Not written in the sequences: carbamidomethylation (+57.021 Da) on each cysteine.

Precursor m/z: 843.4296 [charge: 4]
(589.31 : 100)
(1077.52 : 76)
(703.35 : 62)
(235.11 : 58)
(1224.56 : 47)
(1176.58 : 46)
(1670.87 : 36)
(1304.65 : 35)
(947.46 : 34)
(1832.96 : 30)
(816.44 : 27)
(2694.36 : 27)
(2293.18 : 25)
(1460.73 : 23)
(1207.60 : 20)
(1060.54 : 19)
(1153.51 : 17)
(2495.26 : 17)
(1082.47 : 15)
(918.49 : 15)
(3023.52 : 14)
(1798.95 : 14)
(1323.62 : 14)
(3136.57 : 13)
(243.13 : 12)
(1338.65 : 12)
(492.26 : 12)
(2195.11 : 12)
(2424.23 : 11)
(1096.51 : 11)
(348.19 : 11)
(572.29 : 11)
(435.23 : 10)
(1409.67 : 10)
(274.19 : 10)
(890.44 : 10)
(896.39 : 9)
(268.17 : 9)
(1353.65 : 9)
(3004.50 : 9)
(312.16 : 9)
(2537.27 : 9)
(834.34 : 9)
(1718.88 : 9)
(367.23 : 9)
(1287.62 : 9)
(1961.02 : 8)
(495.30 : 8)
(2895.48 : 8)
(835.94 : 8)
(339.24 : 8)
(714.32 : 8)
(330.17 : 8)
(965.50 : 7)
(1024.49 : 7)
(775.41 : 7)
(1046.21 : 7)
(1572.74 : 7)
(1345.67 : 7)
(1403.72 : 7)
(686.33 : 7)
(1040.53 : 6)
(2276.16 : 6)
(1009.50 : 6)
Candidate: YAIESIAQAMHDELKPLGVQVCTINPGPYR
Reliability: near certain
Mass error: +1.3 ppm | Backbone bonds with an ion: 19 of 29 | From protein: Diacetyl reductase [(S)-acetoin forming] (budC2, A0ABY3ZG35) | Location: 152-181 | Taxon: Streptomyces rimosus | Residues whose order the peaks leave open: Y1-A2, S5-I6, A7-Q8, H11-L14, P16-L17, C22-T23, P28-R30
Marked peaks: 235.11 b2+; 243.13 internal-IE; 268.17 internal-PLG; 312.16 internal-IES-H2O; 330.17 internal-IES; 339.24 internal-LKP; 348.19 b3+; 367.23 internal-PLGV; 435.23 y3+; 492.26 y4+; 495.30 internal-PLGVQ; 572.29 y5-NH3+; 589.31 y5+; 686.33 y6-NH3+; 703.35 y6+; 816.44 y7+; 835.94 y15++; 890.44 b16-H2O++; 965.50 y26+++; 1046.21 y28+++; 1077.52 y9+; 1176.58 y10+; 1287.62 y11-NH3+; 1304.65 y11+; 1403.72 y12+; 1460.73 y13+; 1572.74 b14+; 1670.87 y15+; 1798.95 y16+; 2195.11 b20+; 2276.16 b21-H2O+; 2293.18 y20+; 2424.23 y21+; 2495.26 y22+; 2537.27 b23-H2O+; 2694.36 y24+; 3023.52 y27+

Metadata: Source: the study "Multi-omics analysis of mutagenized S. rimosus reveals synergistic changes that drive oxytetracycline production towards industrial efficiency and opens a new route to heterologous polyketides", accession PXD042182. Taxon: Streptomyces rimosus subsp. rimosus. Multi-omics comparison of wild-type Streptomyces rimosus with a classical-mutagenesis oxytetracycline hyperproducer, and a derivative in which the oxytetracycline cluster was deleted, grown in mannitol minimal medium. Label-free proteomes were taken during the oxytetracycline production phase (24 h) in biological triplicates. The runs here are MaxQuant peak-list partitions that each contain spectra from all samples. Conditions of this sample: material: cells. Protein cleavage by trypsin. The mass spectrometer was Q Exactive HF. Where isotope peaks gave a fragment's charge, it was converted to its singly charged m/z.